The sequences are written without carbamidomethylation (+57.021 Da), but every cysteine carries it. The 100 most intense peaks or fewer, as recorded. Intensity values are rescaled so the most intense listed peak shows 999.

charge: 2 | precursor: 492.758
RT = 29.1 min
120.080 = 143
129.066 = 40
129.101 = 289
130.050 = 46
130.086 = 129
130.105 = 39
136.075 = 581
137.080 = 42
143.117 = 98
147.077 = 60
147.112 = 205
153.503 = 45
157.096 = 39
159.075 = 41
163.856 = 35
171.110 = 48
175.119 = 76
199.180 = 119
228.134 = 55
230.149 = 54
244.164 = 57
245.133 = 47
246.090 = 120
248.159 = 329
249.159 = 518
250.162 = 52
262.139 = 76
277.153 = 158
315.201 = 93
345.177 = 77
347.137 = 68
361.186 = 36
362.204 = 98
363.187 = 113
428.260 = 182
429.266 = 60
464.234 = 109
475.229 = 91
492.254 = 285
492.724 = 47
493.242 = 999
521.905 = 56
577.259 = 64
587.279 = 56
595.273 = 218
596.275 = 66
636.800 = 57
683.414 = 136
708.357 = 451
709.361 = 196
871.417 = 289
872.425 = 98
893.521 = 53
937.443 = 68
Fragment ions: 147.112 y(1), 262.139 y(2), 363.187 y(3), 464.234 y(4), 595.273 y(5), 708.357 y(6), 871.417 y(7), 277.153 b(2), 129.101 y(1)-H2O, 130.086 y(1)-NH3, 345.177 y(3)-H2O, 577.259 y(5)-H2O, 249.159 a(2), 245.133 internal IM, 136.075 Imm-Y, 130.105 y(1)-H2O M+1, 137.080 Imm-Y M+1, 250.162 a(2) M+1, 596.275 y(5) M+1, 709.361 y(6) M+1, 872.425 y(7) M+1
Putative peptide: IYIMTTDK
Probability correct: 99%
Competing matches: nothing close
Mods: none
Formula: C44H73N9O14S
Monoisotopic mass: 983.4998 Da
Intensity explained: 50%
Protein's organism: Caenorhabditis elegans

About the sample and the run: The sample comes from Caenorhabditis elegans. Sample details: material: embryos; treatment: heat stress (26 °C); extract: GFP-Trap immunoprecipitation. Cleavage enzyme: trypsin. Setup: Orbitrap Exploris 480, HCD.